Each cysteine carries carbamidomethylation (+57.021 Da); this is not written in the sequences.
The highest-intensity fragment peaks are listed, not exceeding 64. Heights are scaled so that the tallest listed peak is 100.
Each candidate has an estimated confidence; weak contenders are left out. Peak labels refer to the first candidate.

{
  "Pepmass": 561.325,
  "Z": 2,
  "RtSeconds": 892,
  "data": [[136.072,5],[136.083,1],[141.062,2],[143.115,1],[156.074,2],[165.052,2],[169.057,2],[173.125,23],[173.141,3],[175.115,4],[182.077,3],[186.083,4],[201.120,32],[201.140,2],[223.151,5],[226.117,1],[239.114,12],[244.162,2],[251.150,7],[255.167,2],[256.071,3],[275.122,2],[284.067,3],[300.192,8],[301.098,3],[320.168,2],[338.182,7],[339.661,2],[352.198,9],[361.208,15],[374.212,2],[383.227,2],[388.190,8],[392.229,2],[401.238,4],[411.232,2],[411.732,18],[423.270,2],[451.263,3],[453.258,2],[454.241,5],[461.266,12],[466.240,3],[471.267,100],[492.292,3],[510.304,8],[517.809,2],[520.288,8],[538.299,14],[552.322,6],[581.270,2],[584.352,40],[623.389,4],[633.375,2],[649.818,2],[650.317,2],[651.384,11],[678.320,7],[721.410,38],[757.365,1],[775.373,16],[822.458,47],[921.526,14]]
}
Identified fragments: int. PAG 226.117, int. TH 239.114, int. HI 251.150, b3 300.192, int. VTH 338.182, int. THI 352.198, y7++ 361.208, y4 374.212, b4-H2O 383.227, b4 401.238, y8++ 411.732, int. LVTH 451.263, y5-NH3 454.241, y9++ 461.266, y5 471.267, a5 510.304, y10++ 517.809, b5-H2O 520.288, b5 538.299, parent-H2O++ 552.322, y6 584.352, a6 623.389, b6-H2O 633.375, b6 651.384, y7 721.410, y8 822.458, y9 921.526
Putative peptide: SLVTHIPAGAR [0.99]
Mods: none; Molecular formula: C49H84N16O14; Theoretical neutral mass: 1120.6353 Da; Intensity explained: 71%; Source protein: ADAMTS-like protein 2 (Adamtsl2, Q7TSK7); Protein positions: 230-240; Taxon: Mus musculus; Termini: one end was not made by the enzyme

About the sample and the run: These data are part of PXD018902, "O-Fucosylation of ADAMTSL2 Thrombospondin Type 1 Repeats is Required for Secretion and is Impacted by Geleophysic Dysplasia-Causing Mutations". Material from Mus musculus was analysed. Protease: chymotrypsin. The measurements used Q Exactive as the mass spectrometer and HCD for fragmentation.